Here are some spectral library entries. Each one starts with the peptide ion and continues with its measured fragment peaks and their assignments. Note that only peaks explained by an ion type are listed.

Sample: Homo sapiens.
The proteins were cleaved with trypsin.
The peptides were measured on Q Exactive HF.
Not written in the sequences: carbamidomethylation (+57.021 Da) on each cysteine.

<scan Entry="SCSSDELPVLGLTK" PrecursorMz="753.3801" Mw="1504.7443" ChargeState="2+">
<mzs>129.103 147.113 220.075 248.070 248.161 310.214 335.103 367.236 418.267 480.319 531.351 727.474 840.559 1258.685</mzs>
<intensities>291 279 343 783 331 141 138 226 521 147 400 999 174 129</intensities>
<assignment>"y1-H2O" "y1" "a2" "b2" "y2" "internal LPV" "b3" "internal PVLG" "y4" "internal PVLGL" "y5" "y7" "y8" "y12"</assignment>
</scan>
Confidence: near certain

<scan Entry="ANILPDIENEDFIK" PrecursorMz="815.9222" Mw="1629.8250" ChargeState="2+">
<mzs>120.081 129.103 147.113 169.062 186.088 213.087 215.140 243.135 271.177 299.173 326.170 610.300 765.377 894.431 1007.507 1122.536 1219.588 1332.687</mzs>
<intensities>159 82 125 85 999 132 105 65 131 696 67 133 116 102 122 68 655 93</intensities>
<assignment>"immonium F" "y1-H2O" "y1" "b2-NH3" "b2" "internal PD" "internal IE-CO" "internal IE" "a3" "b3" "internal LPD" "y10²⁺" "y6" "y7" "y8" "y9" "y10" "y11"</assignment>
</scan>
Confidence: near certain